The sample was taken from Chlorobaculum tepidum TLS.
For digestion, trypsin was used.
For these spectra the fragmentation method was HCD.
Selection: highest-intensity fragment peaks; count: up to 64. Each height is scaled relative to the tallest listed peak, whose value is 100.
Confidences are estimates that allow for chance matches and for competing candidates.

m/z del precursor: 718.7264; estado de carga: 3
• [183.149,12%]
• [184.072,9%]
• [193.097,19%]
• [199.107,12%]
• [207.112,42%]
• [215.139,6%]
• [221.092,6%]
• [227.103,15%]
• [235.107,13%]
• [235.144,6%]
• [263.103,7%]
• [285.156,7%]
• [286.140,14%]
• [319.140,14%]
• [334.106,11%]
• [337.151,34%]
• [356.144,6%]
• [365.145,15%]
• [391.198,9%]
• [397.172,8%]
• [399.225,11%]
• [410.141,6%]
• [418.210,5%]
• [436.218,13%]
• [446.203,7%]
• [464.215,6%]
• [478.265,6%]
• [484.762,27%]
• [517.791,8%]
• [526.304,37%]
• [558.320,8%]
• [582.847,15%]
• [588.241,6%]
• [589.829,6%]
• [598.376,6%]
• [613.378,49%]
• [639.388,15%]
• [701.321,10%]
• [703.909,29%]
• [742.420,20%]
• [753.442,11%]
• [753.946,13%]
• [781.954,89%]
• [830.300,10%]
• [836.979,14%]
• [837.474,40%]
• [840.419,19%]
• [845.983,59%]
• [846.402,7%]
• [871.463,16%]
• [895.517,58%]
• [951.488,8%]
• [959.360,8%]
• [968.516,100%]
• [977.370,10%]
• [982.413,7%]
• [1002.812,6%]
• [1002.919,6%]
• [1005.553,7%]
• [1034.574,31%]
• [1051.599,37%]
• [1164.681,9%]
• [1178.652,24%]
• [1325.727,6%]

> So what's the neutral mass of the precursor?
It comes to 2153.157 Da, via (m/z − 1.00728) × 3.

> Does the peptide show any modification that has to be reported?
Nope.

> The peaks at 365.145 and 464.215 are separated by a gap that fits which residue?
A difference of 99.070 is observed; it matches valine (V), residue mass 99.068.

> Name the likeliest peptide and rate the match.
GSGYVQGVEIIPLNELGRPR, 99%

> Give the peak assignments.
mz,ion
184.07,b3-H2O
193.10,internal-GY-CO
221.09,internal-GY
285.16,internal-VQG
286.14,internal-GVE
337.15,a4
365.15,b4
391.20,internal-YVQ
399.23,internal-GVEI
436.22,a5
446.20,b5-H2O
464.22,b5
517.79,y9-NH3++
526.30,y9++
582.85,y10++
598.38,y5
639.39,y11++
703.91,y12++
753.44,y13++
753.95,y13++ iso1
781.95,y14++
836.98,y15-H2O++
837.47,y15-NH3++
845.98,y15++
895.52,y16++
1005.55,y18++
1034.57,y9-NH3
1051.60,y9
1164.68,y10
Further peaks fit a co-eluting peptide: SFGEM[Oxidation]FDFPLPEEPNVRK, charge 3, m/z 719.01; its peaks: b2 235.11, y5 613.38, y6 742.42, b7 830.30, y7 871.46, y8 968.52, b8 977.37, y10 1178.65, y11 1325.73